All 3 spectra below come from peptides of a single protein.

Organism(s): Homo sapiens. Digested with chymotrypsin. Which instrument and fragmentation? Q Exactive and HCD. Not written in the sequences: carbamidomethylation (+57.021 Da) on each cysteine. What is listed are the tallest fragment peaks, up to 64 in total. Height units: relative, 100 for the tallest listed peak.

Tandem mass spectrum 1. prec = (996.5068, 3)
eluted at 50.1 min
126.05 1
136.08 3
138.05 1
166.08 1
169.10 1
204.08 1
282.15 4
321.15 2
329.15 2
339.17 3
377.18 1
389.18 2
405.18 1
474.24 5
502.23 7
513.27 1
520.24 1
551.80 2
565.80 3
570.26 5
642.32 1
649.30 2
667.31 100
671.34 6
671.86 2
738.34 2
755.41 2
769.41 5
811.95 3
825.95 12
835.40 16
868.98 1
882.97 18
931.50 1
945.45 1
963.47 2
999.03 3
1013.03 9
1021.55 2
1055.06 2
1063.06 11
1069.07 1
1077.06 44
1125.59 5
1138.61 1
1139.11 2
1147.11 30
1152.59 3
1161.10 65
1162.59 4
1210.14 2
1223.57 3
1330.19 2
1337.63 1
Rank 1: MQRMASVRAVPNPVINPYQPAPPSGYF
Confidence: 99%
Competing matches: none
Peak labels:
667.31  y6
1161.10  b21++
1077.06  b19++
882.97  b16++
835.40  y8
825.95  b15++
1013.03  b18++
502.23  PPSGY internal
671.34  b12++
1125.59  b20++
769.41  b14++
570.26  y5
282.15  PPS internal
565.80  b10++
1223.57  y11
339.17  PPSG internal
136.08  Y immonium
1152.59  b21-NH3++
1330.19  b25++
649.30  y6-H2O
389.18  PYQ internal
738.34  y7
963.47  y9
329.15  y2
405.18  PSGY internal
166.08  y1
931.50  b17++
945.45  y9-H2O
169.10  PA internal

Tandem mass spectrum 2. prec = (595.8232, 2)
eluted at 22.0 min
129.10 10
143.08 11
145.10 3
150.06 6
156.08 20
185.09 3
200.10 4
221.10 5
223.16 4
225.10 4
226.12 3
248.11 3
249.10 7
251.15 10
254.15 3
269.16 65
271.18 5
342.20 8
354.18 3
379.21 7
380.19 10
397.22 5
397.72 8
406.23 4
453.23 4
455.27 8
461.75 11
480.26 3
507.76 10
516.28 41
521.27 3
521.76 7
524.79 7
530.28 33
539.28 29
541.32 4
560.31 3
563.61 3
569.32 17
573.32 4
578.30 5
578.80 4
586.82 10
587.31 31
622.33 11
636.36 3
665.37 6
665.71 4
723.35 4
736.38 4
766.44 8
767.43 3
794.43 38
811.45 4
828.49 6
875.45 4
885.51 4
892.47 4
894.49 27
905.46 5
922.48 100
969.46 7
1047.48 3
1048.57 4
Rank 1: AAGVRNPQQHL
Confidence: 99%
Competing matches: none
Peak labels:
922.48  b9
269.16  y2
516.28  y9-NH3++
794.43  b8
530.28  b10++
587.31  parent-NH3++
894.49  a9
569.32  b6
143.08  b2
622.33  y5
461.75  b9++
380.19  y3-NH3
586.82  parent-H2O++
251.15  y2-H2O
455.27  b5
766.44  a8
397.72  b8++
524.79  y9++
521.76  b10-NH3++
379.21  y3-H2O
397.22  y3
905.46  b9-NH3
200.10  b3
1048.57  y9
892.47  y7
541.32  a6
453.23  b9-NH3++
875.45  y7-NH3
560.31  y10++
521.27  b10-H2O++
354.18  PQQ internal
226.12  PQ internal

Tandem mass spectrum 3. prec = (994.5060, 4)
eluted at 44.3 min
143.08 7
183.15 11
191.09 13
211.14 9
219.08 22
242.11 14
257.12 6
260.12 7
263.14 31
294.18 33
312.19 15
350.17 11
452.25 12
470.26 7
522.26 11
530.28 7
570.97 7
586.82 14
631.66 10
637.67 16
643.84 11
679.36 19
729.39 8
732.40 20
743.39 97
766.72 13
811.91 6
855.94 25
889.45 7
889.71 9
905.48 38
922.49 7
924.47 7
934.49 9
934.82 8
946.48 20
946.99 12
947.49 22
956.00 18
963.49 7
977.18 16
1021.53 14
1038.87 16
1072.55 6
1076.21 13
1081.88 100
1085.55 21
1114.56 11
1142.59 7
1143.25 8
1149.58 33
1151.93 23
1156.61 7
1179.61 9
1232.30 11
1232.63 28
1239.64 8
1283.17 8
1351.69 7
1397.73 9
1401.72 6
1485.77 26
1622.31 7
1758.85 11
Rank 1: AAGVRNPQQHLNAQPQVTMQQPAVHVQGQEPLTASML
Confidence: 99%
Competing matches: none
Peak labels:
1081.88  b30+++
743.39  b14++
905.48  b17++
294.18  PLT-H2O internal
1149.58  b21++
263.14  y2
1485.77  b14
855.94  b16++
1151.93  b32+++
947.49  b18-NH3++
219.08  SM internal
1085.55  b20++
732.40  y7
679.36  b13++
956.00  b18++
1038.87  b29+++
977.18  b27+++
637.67  b18+++
312.19  PLT internal
242.11  TAS-H2O internal
1021.53  b19++
586.82  b11++
766.72  b21+++
191.09  SM-CO internal
946.99  b18-H2O++
183.15  PL-CO internal
643.84  b12++
350.17  y3
522.26  y5
934.49  b26+++
211.14  PL internal
1283.17  b24++
922.49  b9
143.08  b2
1622.31  b30++
570.97  b16+++
260.12  TAS internal
530.28  b10++
470.26  PLTAS internal
1351.69  b25++
257.12  QQ internal

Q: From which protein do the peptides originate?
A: Polyadenylate-binding protein 1 (PABPC1, P11940).

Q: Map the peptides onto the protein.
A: MQRMASVRAVPNPVINPYQPAPPSGYF (383-409), AAGVRNPQQHL (514-524), AAGVRNPQQHLNAQPQVTMQQPAVHVQGQEPLTASML (514-550).

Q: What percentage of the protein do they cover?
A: 64 out of 636 residues (10%).